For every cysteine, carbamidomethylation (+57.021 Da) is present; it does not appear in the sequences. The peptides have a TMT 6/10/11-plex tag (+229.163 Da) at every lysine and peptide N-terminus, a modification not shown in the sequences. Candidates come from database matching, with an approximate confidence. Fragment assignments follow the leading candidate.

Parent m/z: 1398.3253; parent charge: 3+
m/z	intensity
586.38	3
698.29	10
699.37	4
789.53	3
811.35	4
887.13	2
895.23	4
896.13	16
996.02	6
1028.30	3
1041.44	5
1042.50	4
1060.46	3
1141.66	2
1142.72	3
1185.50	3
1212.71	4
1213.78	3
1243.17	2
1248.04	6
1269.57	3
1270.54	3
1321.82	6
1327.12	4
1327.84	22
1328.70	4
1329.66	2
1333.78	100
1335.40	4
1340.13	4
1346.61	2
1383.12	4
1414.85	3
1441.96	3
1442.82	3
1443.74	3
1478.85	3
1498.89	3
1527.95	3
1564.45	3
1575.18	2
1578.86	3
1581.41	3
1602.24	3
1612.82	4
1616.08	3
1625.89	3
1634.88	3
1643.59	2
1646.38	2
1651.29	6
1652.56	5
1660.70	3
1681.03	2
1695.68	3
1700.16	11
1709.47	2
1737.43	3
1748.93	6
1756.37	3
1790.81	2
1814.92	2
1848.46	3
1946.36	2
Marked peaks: {"b3": 586.38, "y7": 698.29, "y8": 811.35, "y10": 1041.44, "b8": 1141.66, "b9": 1212.71, "b9 13C": 1213.78, "y25-H3PO4++ or b23-H2O++": 1327.84, "b13": 1498.89}
Likeliest peptide: LQDISELLATGAGLS(+79.97)ES(+79.97)EAEPDGDHNITELPQAVAGR 60%; else LQDISELLAT(+79.97)GAGLSES(+79.97)EAEPDGDHNITELPQAVAGR 15%; else LQDISELLAT(+79.97)GAGLS(+79.97)ESEAEPDGDHNITELPQAVAGR 10%
Source protein: Suppressor of SWI4 1 homolog (PPAN, Q9NQ55) | Species: Homo sapiens | Precursor neutral mass: 4191.954 Da

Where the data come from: The sample was prepared from Homo sapiens. The sample: strain: HEK293T; material: cells; extract: phosphopeptide enrichment (Fe-NTA); fraction: 5. The proteins were cleaved with trypsin. Fragmentation by CID; spectra measured on Orbitrap Fusion Lumos. MS2 resolution: low (0.5 m/z tolerance).